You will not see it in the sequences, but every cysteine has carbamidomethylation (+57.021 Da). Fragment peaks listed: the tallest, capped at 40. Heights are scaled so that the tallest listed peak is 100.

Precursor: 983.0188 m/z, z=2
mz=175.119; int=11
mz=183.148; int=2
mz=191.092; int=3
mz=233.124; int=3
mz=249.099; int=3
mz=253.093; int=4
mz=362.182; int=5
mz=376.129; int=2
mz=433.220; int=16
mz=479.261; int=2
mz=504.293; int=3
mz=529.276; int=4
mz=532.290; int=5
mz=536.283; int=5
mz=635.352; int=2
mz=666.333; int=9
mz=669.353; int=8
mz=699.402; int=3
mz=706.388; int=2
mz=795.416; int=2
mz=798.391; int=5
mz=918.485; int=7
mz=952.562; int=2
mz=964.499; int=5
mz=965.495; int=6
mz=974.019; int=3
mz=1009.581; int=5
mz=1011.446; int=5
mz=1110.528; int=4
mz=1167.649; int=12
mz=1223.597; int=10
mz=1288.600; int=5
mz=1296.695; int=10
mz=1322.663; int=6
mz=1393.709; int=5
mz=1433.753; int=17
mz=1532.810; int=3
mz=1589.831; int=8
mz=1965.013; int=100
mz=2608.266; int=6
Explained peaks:
175.119 → y1 +R
952.562 → y10
1009.581 → y11 +G
1167.649 → y13 +GT
1296.695 → y14 +E
1433.753 → y15 +H
1532.810 → y16 +V
249.099 → b2 +[Gln->pyro-Glu]-QH
362.182 → b3 +I
433.220 → b4 +A
532.290 → b5 +V
669.353 → b6 +H
798.391 → b7 +E
1110.528 → b11
504.293 → a5
974.019 → p-18^2
Sequence: [Gln->pyro-Glu]-QHIAVHEGTGPSGPLLAAAR
Conf.: almost certain
Alternatives: nothing close
Elemental formula: C86H137N27O26 | Monoisotopic mass: 1964.0228 Da | Bonds covered: 10 of 19 | Source protein: Subtilisin inhibitor-like protein 5 (SRIMR7_25505, A0ABY3Z6C5) | Protein positions: 38-57 | Species: Streptomyces rimosus | Precursor neutral mass: 1964.023 Da | Order not fixed by the main ion series: Q1-H2, G8-T9, S12-A19

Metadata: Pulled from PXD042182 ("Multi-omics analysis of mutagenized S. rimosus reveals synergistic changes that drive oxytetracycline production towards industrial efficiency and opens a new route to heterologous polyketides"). Sampled organism(s): Streptomyces rimosus subsp. rimosus. Recorded for this sample: material: cells. The proteins were cleaved with trypsin. Instrument = Q Exactive HF. Peaks come from MaxQuant's processed lists, in which most multiply charged fragments are given as 1+.